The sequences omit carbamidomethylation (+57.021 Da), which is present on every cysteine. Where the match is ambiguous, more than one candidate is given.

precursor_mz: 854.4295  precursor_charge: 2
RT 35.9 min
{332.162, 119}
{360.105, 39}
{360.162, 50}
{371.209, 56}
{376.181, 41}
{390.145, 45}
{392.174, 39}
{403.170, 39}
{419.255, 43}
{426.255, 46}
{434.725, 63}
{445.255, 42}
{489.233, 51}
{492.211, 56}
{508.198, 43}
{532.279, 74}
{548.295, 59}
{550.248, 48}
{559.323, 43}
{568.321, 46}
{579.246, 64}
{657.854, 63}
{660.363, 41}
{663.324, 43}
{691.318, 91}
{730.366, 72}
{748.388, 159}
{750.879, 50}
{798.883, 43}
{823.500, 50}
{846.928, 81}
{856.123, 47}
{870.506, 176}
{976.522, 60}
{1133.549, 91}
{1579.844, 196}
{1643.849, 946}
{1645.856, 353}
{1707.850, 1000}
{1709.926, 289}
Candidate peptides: {"IAM[Oxidation]MLDM[Oxidation]PLKDIER": 0.75, "IAMM[Oxidation]LDM[Oxidation]PLKDIER": 0.10}
The peaks do not settle the modification site.
Protein: DNA-directed RNA polymerase subunit beta' (rpoC, Q9AAU1)
Location: 125-138
Precursor neutral mass: 1706.844 Da
Fragment assignments, assuming the first: 1707.85 is parent; 870.51 is y7; 332.16 is b3; 691.32 is b6; 532.28 is y4; 663.32 is a6; 660.36 is y5

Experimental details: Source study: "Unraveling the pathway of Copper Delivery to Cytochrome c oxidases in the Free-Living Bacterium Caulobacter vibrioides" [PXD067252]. The sample analysed here came from Caulobacter vibrioides NA1000. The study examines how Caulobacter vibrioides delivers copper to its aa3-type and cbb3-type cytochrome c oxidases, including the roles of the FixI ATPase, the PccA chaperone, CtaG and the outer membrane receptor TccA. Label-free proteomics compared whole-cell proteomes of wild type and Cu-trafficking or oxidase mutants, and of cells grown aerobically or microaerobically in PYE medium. Recorded for this sample: strain: NA1000; material: whole cells. Peptides were produced with trypsin as the protease. Acquisition instrument: timsTOF Pro.